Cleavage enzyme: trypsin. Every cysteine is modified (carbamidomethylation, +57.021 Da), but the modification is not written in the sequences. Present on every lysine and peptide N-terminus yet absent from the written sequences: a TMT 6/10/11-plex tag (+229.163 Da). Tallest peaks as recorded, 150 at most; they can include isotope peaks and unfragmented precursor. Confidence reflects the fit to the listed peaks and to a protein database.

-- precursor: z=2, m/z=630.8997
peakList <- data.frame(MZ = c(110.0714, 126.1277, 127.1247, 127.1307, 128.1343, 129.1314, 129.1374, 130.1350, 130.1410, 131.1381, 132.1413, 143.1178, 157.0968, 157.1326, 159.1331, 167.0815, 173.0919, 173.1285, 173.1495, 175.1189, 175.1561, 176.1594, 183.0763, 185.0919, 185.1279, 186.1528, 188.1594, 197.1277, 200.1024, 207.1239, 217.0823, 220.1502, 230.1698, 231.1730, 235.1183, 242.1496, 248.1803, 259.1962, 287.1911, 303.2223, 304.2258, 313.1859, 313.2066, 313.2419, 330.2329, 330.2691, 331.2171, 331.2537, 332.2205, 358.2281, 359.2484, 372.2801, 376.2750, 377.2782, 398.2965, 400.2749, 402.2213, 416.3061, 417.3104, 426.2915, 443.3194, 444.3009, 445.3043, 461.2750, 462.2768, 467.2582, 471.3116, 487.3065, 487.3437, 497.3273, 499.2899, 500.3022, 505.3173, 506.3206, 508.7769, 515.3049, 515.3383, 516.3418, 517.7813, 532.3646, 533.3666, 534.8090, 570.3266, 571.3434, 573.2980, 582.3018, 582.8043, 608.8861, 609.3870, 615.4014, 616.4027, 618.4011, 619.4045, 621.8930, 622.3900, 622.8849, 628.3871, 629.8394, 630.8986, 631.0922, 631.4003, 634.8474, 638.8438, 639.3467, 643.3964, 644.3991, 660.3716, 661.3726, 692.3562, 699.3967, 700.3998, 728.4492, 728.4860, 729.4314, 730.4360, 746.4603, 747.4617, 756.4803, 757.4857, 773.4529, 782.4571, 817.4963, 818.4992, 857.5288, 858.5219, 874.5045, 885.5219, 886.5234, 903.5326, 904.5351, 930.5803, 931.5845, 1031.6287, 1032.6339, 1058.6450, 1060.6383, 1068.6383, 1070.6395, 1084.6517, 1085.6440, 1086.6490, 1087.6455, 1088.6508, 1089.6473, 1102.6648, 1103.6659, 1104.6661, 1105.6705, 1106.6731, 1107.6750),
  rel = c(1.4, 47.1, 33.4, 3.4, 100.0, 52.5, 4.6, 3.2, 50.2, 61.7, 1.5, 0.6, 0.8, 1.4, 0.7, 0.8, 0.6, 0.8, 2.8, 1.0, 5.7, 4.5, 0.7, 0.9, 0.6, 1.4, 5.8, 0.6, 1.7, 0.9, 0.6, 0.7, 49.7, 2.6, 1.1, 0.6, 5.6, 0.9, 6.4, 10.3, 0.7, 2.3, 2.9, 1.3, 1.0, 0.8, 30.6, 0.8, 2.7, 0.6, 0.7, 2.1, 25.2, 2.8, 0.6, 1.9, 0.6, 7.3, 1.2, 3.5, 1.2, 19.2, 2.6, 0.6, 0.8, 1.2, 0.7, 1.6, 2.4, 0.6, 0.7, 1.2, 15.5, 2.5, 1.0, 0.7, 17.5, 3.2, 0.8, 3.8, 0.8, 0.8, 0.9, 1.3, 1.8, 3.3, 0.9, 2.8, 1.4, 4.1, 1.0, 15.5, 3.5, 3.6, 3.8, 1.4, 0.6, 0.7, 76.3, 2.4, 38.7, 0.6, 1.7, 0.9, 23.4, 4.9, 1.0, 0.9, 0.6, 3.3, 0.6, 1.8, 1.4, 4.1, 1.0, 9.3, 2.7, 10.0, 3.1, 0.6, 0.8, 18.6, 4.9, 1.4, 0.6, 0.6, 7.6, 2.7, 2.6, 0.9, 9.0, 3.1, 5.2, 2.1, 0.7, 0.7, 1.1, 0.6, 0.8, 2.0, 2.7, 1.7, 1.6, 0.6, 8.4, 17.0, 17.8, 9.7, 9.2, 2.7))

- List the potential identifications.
  #1 TIAQLEK | 0.99

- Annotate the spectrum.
  - 376.2750: y1
- 505.3173: y2
- 618.4011: y3
- 746.4603: y4
- 817.4963: y5
- 930.5803: y6
- 331.2171: b1
- 444.3009: b2
- 515.3383: b3
- 643.3964: b4
- 756.4803: b5
- 885.5219: b6
- 359.2484: y1-NH3
- 487.3065: y2-H2O
- 728.4492: y4-H2O
- 729.4314: y4-NH3
- 426.2915: b2-H2O
- 497.3273: b3-H2O
- 303.2223: a1
- 416.3061: a2
- 487.3437: a3
- 615.4014: a4
- 728.4860: a5
- 857.5288: a6
- 621.8930: p-H2O^2+
- 622.3900: p-NH3^2+
- 630.8986: p^2+
- 157.1326: internal-IA-CO
- 185.1279: internal-IA
- 200.1024: internal-AQ
- 242.1496: internal-QL
- 313.1859: internal-IAQ
- 230.1698: intact tag
- 126.1277: tag reporter
- 127.1247: tag reporter
- 127.1307: tag reporter
- 128.1343: tag reporter
- 129.1314: tag reporter
- 129.1374: tag reporter
- 130.1350: tag reporter
- 130.1410: tag reporter
- 131.1381: tag reporter
- 132.1413: tag reporter isotope
- 231.1730: intact tag isotope
- 304.2258: a1 isotope
- 332.2205: b1 isotope
- 377.2782: y1 isotope
- 417.3104: a2 isotope
- 445.3043: b2 isotope
- 506.3206: y2 isotope
- 516.3418: b3 isotope
- 616.4027: a4 isotope
- 619.4045: y3 isotope
- 631.4003: p^2+ isotope
- 644.3991: b4 isotope
- 730.4360: y4-NH3 isotope
- 747.4617: y4 isotope
- 757.4857: b5 isotope
- 818.4992: y5 isotope
- 886.5234: b6 isotope
- 931.5845: y6 isotope

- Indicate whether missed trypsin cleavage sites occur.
  Zero.

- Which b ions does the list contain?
  b1, b2, b3, b4, b5 and b6.

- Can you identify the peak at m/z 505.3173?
  The ion y2 gives the peak at m/z 505.3173; it corresponds to the last 2 residues (EK), charge 1+.

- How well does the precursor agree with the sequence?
  With a calculated m/z of 630.9000, the error comes to -0.5 ppm.